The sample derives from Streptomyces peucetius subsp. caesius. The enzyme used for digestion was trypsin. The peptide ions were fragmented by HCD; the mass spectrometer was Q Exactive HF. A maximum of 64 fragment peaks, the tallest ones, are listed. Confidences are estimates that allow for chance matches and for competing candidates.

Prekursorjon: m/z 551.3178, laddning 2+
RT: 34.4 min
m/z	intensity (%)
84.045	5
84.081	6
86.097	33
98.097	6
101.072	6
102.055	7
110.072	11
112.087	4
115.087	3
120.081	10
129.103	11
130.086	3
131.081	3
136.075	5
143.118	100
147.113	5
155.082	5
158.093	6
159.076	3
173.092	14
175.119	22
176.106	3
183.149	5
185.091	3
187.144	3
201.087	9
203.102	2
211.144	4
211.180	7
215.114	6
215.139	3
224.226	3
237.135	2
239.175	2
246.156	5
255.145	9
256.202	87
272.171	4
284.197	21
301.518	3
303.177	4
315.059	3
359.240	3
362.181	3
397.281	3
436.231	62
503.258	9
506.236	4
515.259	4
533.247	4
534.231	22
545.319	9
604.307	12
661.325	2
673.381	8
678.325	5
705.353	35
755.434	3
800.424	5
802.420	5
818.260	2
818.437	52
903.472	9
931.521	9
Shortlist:
* (+57.02)-LLLTTGSSPR | very likely
Calculated monoisotopic mass: 1100.6190 Da
Bonds covered: 7 of 9
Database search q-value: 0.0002
Measured neutral mass: 1100.621 Da
Assignments: 86.097: imm(L/I); 112.087: imm(R-NH3); 131.081: int TG-CO; 143.118: a1+; 158.093: y1-NH3+; 159.076: int TG; 175.119: y1+; 185.091: int SP; 187.144: int LT-CO; 203.102: int TT; 215.139: int LT; 255.145: y2-NH3+; 256.202: a2+; 272.171: y2+; 284.197: b2+; 397.281: b3+; 503.258: y5+; 604.307: y6+; 705.353: y7+; 800.424: y8-H2O+; 818.437: y8+; 931.521: y9+